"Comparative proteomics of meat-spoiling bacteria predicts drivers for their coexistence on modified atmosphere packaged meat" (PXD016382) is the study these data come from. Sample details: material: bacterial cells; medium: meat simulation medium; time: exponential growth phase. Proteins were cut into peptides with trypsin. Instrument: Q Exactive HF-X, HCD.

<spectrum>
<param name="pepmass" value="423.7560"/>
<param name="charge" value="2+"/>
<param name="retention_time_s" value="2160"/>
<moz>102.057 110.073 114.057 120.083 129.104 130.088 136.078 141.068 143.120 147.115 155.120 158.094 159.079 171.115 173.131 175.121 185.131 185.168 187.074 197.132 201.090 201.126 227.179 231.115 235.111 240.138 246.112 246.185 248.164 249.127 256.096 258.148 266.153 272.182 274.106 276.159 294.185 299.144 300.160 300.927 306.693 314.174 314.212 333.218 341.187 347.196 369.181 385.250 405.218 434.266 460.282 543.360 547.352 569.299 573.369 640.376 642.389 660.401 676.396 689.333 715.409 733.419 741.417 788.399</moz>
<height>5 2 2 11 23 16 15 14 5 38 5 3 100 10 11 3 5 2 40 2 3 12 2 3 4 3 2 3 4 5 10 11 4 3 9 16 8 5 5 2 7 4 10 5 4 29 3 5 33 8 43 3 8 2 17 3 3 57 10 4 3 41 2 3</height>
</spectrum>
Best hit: LGELTSVK
Chance of being right: 0.99
Next best: none found
Molecular formula: C37H67N9O13 | Calculated mass: 845.4858 Da | Explained intensity: 25% | Bonds covered: 7 of 7 | Precursor neutral mass: 845.497 Da | Order not shown by the fragments: none
Ion assignments: {"y7": 733.42, "y1": 147.12, "y1-H2O": 129.10, "y1-NH3": 130.09, "b2": 171.12, "y6": 676.40, "y4": 434.27, "y5": 547.35, "a2": 143.12, "b3": 300.16, "imm(E)": 102.06, "y3": 333.22, "y7-H2O": 715.41, "y2": 246.19}